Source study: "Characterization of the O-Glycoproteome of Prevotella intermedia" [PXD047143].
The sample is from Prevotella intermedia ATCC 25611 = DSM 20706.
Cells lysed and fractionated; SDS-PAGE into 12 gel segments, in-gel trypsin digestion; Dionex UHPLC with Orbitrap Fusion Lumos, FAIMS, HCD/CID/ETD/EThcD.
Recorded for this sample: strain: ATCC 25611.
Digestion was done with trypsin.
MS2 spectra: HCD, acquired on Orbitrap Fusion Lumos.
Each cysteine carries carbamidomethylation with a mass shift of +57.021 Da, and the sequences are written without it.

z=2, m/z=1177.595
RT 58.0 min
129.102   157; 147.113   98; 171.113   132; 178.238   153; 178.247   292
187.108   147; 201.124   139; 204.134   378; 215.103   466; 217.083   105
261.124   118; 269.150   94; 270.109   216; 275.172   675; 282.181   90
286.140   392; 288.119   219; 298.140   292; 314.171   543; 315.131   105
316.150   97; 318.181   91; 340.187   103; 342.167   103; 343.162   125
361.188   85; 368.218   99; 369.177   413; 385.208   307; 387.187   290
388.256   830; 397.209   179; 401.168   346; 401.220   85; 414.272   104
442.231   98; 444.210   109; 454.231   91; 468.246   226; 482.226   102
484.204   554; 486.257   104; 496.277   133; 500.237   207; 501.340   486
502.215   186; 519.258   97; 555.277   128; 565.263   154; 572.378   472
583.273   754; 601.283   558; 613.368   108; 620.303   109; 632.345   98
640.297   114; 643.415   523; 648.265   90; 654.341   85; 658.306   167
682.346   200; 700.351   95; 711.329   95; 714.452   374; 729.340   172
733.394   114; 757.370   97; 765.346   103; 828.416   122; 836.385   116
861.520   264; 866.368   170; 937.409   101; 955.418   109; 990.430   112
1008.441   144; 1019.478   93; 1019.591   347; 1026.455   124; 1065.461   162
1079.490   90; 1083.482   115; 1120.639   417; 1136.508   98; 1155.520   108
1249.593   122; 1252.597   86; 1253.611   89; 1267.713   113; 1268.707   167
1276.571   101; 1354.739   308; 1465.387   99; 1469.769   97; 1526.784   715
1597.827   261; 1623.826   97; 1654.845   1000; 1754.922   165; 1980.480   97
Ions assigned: y1 = 147.113; y2 = 204.134; y3 = 275.172; y4 = 388.256; y5 = 501.340; y6 = 572.378; y7 = 643.415; y8 = 714.452; y9 = 861.520; y11 = 1019.591; y12 = 1120.639; y13 = 1267.713; y14 = 1354.739; y15 = 1469.769; y16 = 1526.784; y17 = 1597.827; y18 = 1654.845; b2 = 215.103; b3 = 314.171; b4 = 385.208; b5 = 500.237; b6 = 601.283; b7 = 700.351; b8 = 757.370; b9 = 828.416; y1-18 = 129.102; b5-18 = 482.226; b6-18 = 583.273; b7-18 = 682.346; a2 = 187.108; int VA = 171.113; int TV = 201.124; int DT = 217.083; int ADT-18 = 270.109; int DVA = 286.140; int ADT = 288.119; int DTV-18 = 298.140; int DTV = 316.150; int FAAA = 361.188; int VADT = 387.187; int DVAD = 401.168; y13+i = 1268.707
Candidate: VDVADTVGAGDSFTGTFAAAILAGK - very high
Formula: C104H164N26O36
Monoisotopic mass: 2353.1802 Da
Intensity explained: 64%
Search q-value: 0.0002